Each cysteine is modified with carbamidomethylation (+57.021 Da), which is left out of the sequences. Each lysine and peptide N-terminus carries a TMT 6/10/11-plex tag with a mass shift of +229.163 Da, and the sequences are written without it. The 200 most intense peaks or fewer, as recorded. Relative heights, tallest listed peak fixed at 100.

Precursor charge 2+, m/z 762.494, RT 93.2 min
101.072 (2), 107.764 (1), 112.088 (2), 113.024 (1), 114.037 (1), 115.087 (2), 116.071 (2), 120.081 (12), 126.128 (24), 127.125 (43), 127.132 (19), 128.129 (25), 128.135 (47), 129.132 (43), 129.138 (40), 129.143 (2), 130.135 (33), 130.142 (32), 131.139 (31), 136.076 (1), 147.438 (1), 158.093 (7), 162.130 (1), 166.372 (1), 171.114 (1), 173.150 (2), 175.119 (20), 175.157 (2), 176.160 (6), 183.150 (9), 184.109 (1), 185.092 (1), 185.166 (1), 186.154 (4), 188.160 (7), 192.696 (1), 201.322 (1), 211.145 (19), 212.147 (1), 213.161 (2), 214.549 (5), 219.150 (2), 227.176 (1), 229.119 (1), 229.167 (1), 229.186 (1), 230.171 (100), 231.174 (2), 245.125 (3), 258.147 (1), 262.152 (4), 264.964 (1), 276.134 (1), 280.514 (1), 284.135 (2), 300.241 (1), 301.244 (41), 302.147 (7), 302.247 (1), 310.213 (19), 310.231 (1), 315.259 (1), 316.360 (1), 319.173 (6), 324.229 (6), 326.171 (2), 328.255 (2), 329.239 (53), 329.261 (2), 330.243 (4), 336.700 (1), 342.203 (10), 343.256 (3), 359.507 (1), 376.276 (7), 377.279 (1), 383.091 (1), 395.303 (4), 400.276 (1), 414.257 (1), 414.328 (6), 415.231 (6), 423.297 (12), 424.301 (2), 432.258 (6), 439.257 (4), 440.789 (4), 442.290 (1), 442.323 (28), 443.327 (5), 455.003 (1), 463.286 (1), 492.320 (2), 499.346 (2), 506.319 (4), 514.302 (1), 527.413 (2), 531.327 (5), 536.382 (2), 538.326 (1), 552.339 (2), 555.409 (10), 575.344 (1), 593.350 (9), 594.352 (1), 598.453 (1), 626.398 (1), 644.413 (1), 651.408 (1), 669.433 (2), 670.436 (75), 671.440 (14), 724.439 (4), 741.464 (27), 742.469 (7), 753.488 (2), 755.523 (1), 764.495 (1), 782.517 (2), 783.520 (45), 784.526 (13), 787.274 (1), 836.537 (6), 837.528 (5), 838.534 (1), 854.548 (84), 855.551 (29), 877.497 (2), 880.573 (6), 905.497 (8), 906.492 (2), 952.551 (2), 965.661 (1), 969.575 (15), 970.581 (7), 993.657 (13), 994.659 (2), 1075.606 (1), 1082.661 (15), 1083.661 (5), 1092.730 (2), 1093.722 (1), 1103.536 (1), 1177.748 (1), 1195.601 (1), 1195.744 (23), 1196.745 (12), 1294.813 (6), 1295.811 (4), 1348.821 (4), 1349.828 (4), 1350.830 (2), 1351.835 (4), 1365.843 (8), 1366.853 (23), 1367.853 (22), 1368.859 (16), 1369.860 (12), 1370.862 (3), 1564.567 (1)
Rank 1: VILDLPLVIGSR (confidence 0.99)
PTMs: only the fixed ones
Calculated monoisotopic mass: 1522.9650 Da
Intensity explained: 82%
Cleavages seen: 11 of 11
Protein: Thioredoxin-interacting protein (Txnip, Q8BG60)
Residues: 289-300
Order not fixed by the main ion series: none
Fragment matches: 112.088 R-NH3 immonium; 126.128 reporter; 127.125 reporter; 127.132 reporter; 128.129 reporter; 128.135 reporter; 129.132 reporter; 129.138 reporter; 129.143 reporter; 130.135 reporter; 130.142 reporter; 131.139 reporter; 158.093 y1-NH3; 171.114 int(IG); 175.119 y1; 183.150 int(LP-CO); 185.166 int(LV-CO); 211.145 int(LP); 212.147 int(LP)+i; 213.161 int(LV); 227.176 int(IL); 229.119 int(LD); 230.171 whole tag; 231.174 whole tag+i; 245.125 y2-NH3; 258.147 int(IGS); 262.152 y2; 301.244 a1; 302.147 y3-NH3; 302.247 a1+i; 310.213 int(PLV); 319.173 y3; 324.229 int(LPL); 326.171 int(DLP); 329.239 b1; 330.243 b1+i; 342.203 int(ILD); 414.328 a2; 415.231 y4-NH3; 423.297 int(LPLV); 424.301 int(LPLV)+i; 432.258 y4; 439.257 int(LDLP); 442.323 b2; 443.327 b2+i; 514.302 y5-NH3; 527.413 a3; 531.327 y5; 555.409 b3; 626.398 y6-H2O; 644.413 y6; 670.436 b4; 671.440 b4+i; 724.439 y7-NH3; 741.464 y7; 742.469 y7+i; 753.488 precursor-H2O^2; 755.523 a5; 783.520 b5; 784.526 b5+i; 836.537 y8-H2O; 837.528 y8-NH3; 838.534 y8-NH3+i; 854.548 y8; 855.551 y8+i; 880.573 b6; 952.551 y9-NH3; 965.661 a7; 969.575 y9; 970.581 y9+i; 993.657 b7; 994.659 b7+i; 1082.661 y10; 1083.661 y10+i; 1092.730 b8; 1195.744 y11; 1196.745 y11+i

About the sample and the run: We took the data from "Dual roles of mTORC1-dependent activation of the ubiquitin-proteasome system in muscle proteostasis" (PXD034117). The sample comes from Mus musculus. Sample details: material: skeletal muscle. The protease used was trypsin. Spectra were acquired on Q Exactive HF.